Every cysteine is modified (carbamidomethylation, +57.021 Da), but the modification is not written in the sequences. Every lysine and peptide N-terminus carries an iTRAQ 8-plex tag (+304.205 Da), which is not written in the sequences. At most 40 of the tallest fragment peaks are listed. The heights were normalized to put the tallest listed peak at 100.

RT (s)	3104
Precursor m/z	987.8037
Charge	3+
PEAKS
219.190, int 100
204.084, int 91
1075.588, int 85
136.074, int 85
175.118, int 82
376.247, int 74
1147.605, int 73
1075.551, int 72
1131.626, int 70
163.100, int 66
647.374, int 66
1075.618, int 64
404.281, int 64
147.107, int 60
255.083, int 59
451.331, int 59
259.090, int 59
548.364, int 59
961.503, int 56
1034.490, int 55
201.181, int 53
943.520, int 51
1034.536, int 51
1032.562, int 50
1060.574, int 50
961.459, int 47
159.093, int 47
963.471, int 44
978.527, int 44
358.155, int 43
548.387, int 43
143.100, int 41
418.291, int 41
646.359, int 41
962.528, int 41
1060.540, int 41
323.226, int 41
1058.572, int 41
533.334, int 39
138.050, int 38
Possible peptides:
#1 VENQEGVANFDEILAN[Deamidated]SDAFM[Oxidation]VAR selected as M+1 [0.35]
#2 VENQEGVAN[Deamidated]FDEILANSDAFM[Oxidation]VAR selected as M+1 [0.25]
#3 another sequence or form [0.40]
Observed mass: 2960.389 Da (M+1 peak)
Assigned peaks (best match): {"175.118": "y1", "404.281": "b1", "533.334": "b2", "647.374": "b3", "961.503": "b6", "1060.574": "b7", "1131.626": "b8", "963.471": "y9-CH4SO"}

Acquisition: This one is from Arachis hypogaea. Sample conditions: run type: fraction series; material: shell; extract: high-pH reversed-phase peptide fraction; itraq channels: mixed treatment conditions. enzyme=trypsin. MS/MS acquired on TripleTOF 5600.